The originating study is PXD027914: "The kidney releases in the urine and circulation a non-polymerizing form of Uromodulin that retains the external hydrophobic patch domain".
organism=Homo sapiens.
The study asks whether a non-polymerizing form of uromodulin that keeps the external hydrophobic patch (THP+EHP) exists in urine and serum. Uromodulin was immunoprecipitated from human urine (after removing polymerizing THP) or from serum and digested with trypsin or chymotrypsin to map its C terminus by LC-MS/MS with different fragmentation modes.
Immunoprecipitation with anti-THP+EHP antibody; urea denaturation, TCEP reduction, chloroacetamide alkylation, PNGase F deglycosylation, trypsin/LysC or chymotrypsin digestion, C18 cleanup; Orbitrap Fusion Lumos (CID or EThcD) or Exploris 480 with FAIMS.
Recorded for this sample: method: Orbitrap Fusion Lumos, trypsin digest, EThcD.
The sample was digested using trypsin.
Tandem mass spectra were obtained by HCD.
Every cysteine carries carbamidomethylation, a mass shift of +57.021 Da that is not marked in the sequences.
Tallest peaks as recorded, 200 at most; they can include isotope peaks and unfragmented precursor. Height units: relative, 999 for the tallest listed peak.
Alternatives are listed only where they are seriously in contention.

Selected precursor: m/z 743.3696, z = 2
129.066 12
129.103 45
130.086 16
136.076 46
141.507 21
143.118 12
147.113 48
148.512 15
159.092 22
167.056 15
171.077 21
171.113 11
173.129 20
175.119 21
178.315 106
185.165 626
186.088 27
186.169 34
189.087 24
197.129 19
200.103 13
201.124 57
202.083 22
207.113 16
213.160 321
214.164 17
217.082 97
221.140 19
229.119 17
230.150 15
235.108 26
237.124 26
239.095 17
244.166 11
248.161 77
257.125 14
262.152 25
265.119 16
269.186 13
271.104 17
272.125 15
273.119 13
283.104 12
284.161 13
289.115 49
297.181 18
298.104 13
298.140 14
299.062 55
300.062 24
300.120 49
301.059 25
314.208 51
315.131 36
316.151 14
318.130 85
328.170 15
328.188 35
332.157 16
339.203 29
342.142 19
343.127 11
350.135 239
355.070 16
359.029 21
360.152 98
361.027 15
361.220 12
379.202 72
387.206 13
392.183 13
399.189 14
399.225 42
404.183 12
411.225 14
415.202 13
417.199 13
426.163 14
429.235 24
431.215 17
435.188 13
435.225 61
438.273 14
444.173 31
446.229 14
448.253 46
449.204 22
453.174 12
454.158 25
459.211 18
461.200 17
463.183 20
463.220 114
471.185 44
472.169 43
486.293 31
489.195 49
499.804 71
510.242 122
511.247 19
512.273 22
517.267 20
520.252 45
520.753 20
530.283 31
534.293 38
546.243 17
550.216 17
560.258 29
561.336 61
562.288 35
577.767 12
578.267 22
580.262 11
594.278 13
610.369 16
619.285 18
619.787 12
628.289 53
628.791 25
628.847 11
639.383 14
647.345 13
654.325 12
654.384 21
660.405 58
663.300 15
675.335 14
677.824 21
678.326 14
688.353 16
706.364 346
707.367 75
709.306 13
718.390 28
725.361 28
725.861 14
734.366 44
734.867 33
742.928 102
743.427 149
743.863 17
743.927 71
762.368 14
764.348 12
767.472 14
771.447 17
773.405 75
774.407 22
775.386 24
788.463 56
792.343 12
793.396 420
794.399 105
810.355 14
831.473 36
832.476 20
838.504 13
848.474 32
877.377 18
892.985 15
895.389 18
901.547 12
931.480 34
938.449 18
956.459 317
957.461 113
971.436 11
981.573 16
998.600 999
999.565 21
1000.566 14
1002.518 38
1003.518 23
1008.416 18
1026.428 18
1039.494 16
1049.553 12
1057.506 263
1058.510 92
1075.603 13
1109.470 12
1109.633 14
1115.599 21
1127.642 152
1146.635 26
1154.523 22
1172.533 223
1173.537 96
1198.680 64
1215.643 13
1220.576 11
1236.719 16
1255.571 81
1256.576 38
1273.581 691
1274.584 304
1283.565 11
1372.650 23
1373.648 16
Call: LVTDTYSPVMMTK
Est. probability: 99%
Calculated monoisotopic mass: 1484.7255 Da; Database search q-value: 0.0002; Protein match: Xaa-Pro aminopeptidase 2 (XPNPEP2, O43895); Residues: 342-354; Taxon: Homo sapiens; Residues whose order the peaks leave open: P8-V9
Identified fragments: 129.103 = y1-H2O; 130.086 = y1-NH3; 136.076 = imm Y; 147.113 = y1; 173.129 = int VT-CO; 185.165 = a2; 186.169 = a2 isotope; 189.087 = int TD-CO; 197.129 = int PV; 201.124 = int VT; 213.160 = b2; 214.164 = b2 isotope; 217.082 = int TD; 230.150 = y2-H2O; 237.124 = int TY-CO; 248.161 = y2; 265.119 = int TY; 284.161 = int SPV; 298.140 = int VTD-H2O; 300.120 = int TDT-H2O; 314.208 = b3; 316.151 = int VTD; 318.130 = int TDT; 328.170 = int PVM; 379.202 = y3; 411.225 = b4-H2O; 415.202 = int SPVM; 417.199 = int VTDT; 429.235 = b4; 449.204 = int TYSP; 459.211 = int PVMM; 510.242 = y4; 511.247 = y4 isotope; 512.273 = b5-H2O; 520.252 = y9-H2O^2+; 520.753 = y9-H2O^2+ isotope; 530.283 = b5; 560.258 = int PVMMT; 577.767 = y10-H2O^2+; 628.289 = y11-H2O^2+; 628.791 = y11-H2O^2+ isotope; 675.335 = b6-H2O; 677.824 = y12-H2O^2+; 678.326 = y12-H2O^2+ isotope; 688.353 = y6-H2O; 706.364 = y6; 707.367 = y6 isotope; 734.366 = precursor-H2O^2+; 734.867 = precursor-H2O^2+ isotope; 762.368 = b7-H2O; 775.386 = y7-H2O; 793.396 = y7; 794.399 = y7 isotope; 938.449 = y8-H2O; 956.459 = y8; 957.461 = y8 isotope; 1039.494 = y9-H2O; 1057.506 = y9; 1058.510 = y9 isotope; 1154.523 = y10-H2O; 1172.533 = y10; 1173.537 = y10 isotope; 1220.576 = b11-H2O; 1255.571 = y11-H2O; 1256.576 = y11-H2O isotope; 1273.581 = y11; 1274.584 = y11 isotope; 1372.650 = y12; 1373.648 = y12 isotope